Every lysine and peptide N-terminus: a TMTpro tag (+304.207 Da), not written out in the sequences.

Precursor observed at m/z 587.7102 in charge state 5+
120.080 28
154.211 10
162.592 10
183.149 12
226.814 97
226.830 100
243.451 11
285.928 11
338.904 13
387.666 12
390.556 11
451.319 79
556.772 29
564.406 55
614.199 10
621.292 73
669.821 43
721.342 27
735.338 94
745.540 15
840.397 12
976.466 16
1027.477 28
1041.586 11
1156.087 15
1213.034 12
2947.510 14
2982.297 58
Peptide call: EMFREDEPMPLTSGEFAVLK
How sure: fairly high
Mods: only the fixed ones
Chemical formula: C119[13C]14H210N26[15N]4O39S2
Calculated monoisotopic mass: 2933.5164 Da
Error: -0.6 ppm
Matched intensity: 47%
Cleavages seen: 7 of 19
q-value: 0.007
Explained peaks: y1 (451.319), y2 (564.406), b6++ (556.772), b7++ (621.292), b8++ (669.821), b9++ (735.338), b15++ (1027.477), imm F (120.080)

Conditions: Digest: trypsin. Run on Orbitrap Fusion Lumos.